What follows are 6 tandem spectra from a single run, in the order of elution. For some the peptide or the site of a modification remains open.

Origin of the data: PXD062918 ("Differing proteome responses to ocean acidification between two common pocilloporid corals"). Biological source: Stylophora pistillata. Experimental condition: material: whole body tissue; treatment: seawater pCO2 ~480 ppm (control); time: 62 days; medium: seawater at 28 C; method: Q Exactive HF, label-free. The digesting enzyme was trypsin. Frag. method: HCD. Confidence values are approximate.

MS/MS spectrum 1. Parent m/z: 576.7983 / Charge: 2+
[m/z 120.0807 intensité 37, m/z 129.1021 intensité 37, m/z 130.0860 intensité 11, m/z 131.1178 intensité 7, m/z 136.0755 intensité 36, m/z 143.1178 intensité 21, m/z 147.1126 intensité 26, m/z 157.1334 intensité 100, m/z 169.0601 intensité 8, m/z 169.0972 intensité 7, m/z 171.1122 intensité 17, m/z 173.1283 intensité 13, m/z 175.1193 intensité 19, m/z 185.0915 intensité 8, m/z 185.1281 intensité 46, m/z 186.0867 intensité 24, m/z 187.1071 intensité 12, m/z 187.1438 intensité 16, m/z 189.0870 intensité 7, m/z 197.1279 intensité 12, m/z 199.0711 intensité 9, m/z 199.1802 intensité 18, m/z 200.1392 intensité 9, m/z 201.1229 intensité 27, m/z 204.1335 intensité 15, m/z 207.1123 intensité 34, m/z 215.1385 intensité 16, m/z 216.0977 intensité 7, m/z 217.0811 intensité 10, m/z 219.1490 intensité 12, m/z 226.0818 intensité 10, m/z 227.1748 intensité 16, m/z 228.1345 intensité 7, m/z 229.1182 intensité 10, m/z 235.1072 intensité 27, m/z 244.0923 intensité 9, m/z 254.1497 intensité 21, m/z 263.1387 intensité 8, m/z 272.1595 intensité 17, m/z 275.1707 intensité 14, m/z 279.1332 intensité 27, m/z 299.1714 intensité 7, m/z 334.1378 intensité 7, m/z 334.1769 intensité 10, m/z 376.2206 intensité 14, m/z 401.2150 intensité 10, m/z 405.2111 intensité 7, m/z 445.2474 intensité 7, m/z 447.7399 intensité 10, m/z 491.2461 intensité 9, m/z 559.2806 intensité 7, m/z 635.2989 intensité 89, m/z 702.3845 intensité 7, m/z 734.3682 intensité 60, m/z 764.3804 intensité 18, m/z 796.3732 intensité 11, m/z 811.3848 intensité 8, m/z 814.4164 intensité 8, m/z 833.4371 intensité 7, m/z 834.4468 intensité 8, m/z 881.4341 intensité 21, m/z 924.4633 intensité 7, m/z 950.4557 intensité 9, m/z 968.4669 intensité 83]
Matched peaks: 120.08 imm F, 129.10 y1-H2O, 130.09 y1-NH3, 147.11 y1, 157.13 a2, 173.13 internal IS-CO, 185.13 b2, 187.11 y2-NH3, 189.09 internal DT-CO, 199.07 internal DT-H2O, 201.12 internal IS, 204.13 y2, 207.11 internal SF-CO, 217.08 internal DT, 235.11 internal SF, 254.15 b3-H2O, 272.16 b3, 275.17 y3, 334.18 internal SFV, 376.22 y4, 401.22 b4-H2O, 491.25 y5, 635.30 y7, 734.37 y8, 881.43 y9, 950.46 y10-H2O, 968.47 y10
Leading candidate: AISFVGSDTAGK
Estimated probability: 99%
Protein's organism: Stylophora pistillata
Neutral mass: 1151.582 Da

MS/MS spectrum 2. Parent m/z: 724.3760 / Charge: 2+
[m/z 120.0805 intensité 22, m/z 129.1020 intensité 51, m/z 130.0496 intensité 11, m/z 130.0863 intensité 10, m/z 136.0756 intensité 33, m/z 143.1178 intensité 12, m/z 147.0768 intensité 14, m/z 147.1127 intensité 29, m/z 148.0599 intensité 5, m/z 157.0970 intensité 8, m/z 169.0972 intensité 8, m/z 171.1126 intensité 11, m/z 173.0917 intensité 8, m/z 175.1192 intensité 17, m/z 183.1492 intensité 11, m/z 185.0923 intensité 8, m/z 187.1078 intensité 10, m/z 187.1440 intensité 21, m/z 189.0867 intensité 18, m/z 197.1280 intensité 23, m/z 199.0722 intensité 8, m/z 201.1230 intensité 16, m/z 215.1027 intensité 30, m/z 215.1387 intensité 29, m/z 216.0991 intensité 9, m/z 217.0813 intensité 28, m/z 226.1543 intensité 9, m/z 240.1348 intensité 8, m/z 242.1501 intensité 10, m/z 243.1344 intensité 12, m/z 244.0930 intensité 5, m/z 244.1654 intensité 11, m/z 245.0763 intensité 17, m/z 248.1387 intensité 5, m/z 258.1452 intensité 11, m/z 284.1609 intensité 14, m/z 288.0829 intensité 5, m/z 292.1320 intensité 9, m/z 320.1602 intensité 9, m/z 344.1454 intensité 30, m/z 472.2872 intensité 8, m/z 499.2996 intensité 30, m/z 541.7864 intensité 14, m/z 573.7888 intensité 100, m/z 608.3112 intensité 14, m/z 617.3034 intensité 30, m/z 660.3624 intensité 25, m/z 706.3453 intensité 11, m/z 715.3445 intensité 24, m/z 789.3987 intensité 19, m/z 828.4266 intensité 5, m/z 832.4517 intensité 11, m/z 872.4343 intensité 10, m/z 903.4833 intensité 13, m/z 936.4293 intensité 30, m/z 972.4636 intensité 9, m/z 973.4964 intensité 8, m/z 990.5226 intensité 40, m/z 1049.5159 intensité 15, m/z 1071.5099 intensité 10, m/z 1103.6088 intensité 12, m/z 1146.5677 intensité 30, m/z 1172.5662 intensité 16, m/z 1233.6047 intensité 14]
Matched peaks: 129.10 y1-H2O, 130.09 y1-NH3, 147.11 y1, 187.14 a2, 197.13 b2-H2O, 215.14 b2, 258.15 y2-H2O, 284.16 b3-H2O, 541.79 y10-CH4SO++, 573.79 y10++, 617.30 y11++, 789.40 y7, 872.43 y8-CH4SO, 936.43 y8, 1049.52 y9, 1146.57 y10, 1233.60 y11
Leading candidate: ITSPLM[Oxidation]EPTSVEK
Estimated probability: 90%
Protein's organism: Stylophora pistillata
Neutral mass: 1446.737 Da

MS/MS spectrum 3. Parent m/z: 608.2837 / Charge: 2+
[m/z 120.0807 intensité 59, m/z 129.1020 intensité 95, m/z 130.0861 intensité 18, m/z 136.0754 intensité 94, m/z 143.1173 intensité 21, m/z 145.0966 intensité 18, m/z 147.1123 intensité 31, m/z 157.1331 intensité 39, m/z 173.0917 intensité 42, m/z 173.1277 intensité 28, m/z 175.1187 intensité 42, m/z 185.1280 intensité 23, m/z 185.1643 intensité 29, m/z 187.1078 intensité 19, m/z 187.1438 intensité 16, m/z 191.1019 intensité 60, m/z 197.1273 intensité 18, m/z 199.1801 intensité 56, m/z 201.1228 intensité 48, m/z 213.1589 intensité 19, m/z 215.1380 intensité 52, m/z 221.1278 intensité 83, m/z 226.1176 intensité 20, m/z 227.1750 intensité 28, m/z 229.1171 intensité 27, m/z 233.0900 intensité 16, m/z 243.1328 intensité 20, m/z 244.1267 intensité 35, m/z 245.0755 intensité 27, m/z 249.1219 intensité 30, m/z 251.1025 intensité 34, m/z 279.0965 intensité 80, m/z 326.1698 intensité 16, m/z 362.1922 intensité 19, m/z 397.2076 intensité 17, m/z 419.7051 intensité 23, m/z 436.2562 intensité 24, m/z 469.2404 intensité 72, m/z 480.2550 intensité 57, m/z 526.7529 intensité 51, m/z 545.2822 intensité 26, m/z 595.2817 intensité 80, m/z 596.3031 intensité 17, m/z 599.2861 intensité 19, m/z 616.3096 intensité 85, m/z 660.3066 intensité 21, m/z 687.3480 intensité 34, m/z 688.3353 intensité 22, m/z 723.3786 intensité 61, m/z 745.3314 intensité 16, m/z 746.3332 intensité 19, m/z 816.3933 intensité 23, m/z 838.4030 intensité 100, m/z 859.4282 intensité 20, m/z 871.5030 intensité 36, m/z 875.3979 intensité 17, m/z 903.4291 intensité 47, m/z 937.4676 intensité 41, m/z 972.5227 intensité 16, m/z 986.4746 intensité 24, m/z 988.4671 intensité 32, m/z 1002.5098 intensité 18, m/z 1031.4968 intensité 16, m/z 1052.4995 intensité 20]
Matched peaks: 120.08 imm F, 136.08 imm Y, 175.12 y1, 251.10 a2, 279.10 b2, 362.19 y6++, 419.71 y7++, 469.24 y8++, 480.26 y4, 526.75 y9++, 595.28 y5, 723.38 y6, 838.40 y7, 937.47 y8, 1052.50 y9
Leading candidate: YDVDKDASFR
Estimated probability: 99%
Protein's organism: Stylophora pistillata
Neutral mass: 1214.553 Da

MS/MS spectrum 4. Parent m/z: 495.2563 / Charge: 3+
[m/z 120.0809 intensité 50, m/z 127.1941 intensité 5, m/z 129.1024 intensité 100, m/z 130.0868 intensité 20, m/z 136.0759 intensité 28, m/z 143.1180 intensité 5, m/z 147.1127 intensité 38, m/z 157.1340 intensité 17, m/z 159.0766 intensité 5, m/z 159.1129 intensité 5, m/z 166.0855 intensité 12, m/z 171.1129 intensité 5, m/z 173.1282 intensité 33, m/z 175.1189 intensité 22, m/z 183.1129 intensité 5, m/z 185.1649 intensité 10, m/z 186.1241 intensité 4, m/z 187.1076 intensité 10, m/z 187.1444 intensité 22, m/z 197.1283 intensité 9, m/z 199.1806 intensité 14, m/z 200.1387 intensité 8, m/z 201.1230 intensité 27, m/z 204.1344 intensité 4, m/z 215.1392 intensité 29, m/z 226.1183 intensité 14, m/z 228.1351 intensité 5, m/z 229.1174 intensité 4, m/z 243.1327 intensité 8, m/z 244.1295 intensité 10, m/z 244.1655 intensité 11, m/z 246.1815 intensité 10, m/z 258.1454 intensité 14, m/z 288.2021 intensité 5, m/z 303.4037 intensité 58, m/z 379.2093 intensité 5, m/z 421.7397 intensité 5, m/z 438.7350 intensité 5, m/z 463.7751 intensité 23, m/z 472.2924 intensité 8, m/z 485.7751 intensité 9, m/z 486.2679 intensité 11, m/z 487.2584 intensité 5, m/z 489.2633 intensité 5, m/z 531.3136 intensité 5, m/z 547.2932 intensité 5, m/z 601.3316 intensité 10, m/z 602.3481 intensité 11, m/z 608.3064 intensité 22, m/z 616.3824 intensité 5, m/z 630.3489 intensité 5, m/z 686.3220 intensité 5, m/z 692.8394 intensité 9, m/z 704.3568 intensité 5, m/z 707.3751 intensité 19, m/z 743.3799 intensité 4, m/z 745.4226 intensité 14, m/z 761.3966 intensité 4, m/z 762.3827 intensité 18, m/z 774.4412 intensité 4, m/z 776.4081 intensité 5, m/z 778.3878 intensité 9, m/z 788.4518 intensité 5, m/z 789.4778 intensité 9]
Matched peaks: 129.10 y1-H2O, 130.09 y1-NH3, 136.08 imm Y, 147.11 y1, 187.11 a2, 244.17 y2, 438.74 b8++, 608.31 y6, 630.35 b6, 692.84 y13++, 707.38 y7
Leading candidate: VDKSSLM[Oxidation]VGSYGPK
Estimated probability: 90%
Protein's organism: Stylophora pistillata
Neutral mass: 1482.747 Da

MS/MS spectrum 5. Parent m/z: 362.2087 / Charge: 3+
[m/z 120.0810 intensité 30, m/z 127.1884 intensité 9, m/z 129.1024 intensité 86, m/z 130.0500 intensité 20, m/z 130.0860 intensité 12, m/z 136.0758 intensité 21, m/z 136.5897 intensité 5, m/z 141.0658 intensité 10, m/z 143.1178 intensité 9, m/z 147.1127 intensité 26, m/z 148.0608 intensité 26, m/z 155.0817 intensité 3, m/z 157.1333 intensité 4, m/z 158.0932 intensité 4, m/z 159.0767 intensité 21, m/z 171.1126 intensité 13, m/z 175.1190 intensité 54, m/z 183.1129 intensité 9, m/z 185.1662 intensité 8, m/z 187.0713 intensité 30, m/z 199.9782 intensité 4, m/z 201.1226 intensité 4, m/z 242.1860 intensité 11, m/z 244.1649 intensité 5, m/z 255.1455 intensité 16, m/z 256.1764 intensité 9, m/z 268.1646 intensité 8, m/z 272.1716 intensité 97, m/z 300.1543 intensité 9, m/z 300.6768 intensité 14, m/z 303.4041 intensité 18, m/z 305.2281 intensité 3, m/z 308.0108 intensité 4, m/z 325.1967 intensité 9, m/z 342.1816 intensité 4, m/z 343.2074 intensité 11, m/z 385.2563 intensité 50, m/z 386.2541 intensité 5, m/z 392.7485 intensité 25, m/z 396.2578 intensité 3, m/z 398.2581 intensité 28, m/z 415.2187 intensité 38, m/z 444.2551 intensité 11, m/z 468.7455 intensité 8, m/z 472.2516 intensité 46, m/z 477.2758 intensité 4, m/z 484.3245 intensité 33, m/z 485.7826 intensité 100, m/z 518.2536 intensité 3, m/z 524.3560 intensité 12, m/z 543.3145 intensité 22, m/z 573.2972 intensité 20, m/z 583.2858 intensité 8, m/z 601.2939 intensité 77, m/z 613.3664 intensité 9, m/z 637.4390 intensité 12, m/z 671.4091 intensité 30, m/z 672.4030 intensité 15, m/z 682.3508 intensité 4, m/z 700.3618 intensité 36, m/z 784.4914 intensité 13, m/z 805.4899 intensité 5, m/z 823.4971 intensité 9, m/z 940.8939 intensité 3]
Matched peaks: 120.08 b2-NH3++, 136.59 y2++, 158.09 y1-NH3, 175.12 y1, 255.15 y2-NH3, 256.18 b2, 272.17 y2, 325.20 b3-H2O, 343.21 b3, 385.26 y3, 444.26 a4, 472.25 b4, 484.32 y4, 573.30 a5, 583.29 b5-H2O, 601.29 b5, 613.37 y5, 682.35 b6-H2O, 700.36 b6
Leading candidate: RVSEEVLPR
Estimated probability: 50%
Other possibilities: RVSEEVIPR, probability 50%
Mass alone cannot separate the I and L versions.
Neutral mass: 1083.604 Da

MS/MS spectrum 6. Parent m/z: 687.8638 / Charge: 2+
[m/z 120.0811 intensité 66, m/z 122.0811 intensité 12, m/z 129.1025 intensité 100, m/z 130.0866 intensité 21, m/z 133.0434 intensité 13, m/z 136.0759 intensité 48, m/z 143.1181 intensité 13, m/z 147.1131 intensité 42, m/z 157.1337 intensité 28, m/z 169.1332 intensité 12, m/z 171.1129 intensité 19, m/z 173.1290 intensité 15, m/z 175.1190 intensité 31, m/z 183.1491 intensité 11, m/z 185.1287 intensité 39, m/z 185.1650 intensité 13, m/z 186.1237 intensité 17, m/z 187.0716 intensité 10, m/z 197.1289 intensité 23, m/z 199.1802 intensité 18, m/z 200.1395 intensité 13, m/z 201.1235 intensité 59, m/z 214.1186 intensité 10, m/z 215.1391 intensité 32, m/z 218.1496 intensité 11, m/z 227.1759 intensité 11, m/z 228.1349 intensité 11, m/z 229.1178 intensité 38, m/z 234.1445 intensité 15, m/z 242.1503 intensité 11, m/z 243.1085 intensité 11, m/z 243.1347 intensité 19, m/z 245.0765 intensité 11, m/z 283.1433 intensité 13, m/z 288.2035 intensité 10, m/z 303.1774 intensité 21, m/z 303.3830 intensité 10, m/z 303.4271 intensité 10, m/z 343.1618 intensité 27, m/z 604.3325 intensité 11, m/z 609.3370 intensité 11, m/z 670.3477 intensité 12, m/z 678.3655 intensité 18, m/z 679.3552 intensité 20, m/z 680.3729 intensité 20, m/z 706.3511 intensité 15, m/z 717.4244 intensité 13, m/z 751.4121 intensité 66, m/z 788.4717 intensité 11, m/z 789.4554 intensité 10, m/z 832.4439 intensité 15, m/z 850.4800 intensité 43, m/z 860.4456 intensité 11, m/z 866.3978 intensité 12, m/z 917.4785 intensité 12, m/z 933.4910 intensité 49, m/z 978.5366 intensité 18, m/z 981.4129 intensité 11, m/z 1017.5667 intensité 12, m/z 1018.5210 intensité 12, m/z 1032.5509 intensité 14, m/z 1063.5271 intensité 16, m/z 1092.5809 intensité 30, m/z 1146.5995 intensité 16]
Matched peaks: 129.10 y1-H2O, 130.09 y1-NH3, 147.11 y1, 201.12 a2, 229.12 b2, 343.16 b3, 604.33 y6, 679.36 p-NH3++, 717.42 y7, 832.44 y8, 933.49 y9, 1032.55 y10, 1146.60 y11
Leading candidate: DLNVTDLAESGLK
Estimated probability: 99%
Protein's organism: Stylophora pistillata
Neutral mass: 1373.713 Da